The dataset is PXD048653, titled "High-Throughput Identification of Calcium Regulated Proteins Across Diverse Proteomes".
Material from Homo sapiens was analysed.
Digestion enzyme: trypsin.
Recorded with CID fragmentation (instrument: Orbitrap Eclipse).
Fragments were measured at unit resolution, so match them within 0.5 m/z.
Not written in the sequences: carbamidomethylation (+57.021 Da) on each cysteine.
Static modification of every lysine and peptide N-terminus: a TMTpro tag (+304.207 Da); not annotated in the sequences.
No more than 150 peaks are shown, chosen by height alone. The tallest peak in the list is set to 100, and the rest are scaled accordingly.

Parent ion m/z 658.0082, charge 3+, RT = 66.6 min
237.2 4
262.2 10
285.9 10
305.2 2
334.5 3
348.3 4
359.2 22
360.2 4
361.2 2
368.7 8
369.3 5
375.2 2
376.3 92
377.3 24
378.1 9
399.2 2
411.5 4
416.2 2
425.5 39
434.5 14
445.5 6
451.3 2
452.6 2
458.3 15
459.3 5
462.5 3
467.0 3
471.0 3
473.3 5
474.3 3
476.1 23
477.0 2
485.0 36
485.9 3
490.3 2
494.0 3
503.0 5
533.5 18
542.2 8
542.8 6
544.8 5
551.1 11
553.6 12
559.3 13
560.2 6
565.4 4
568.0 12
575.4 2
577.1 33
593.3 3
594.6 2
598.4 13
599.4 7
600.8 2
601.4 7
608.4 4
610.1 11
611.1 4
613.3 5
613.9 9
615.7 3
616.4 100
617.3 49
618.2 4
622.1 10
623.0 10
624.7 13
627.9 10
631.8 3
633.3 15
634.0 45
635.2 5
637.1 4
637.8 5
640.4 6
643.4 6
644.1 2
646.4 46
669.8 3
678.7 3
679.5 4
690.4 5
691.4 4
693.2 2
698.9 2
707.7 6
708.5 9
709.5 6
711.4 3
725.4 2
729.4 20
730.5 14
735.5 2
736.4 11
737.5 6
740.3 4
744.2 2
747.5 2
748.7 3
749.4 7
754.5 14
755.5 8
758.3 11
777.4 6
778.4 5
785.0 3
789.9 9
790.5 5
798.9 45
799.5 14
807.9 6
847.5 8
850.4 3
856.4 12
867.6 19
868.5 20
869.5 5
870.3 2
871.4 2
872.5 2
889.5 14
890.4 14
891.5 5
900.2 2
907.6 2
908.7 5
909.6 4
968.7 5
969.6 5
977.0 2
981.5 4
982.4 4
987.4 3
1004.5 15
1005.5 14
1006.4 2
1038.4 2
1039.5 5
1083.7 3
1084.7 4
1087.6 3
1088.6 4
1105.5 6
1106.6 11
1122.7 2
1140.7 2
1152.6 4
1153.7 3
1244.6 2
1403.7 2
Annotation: -
Top candidate: unknown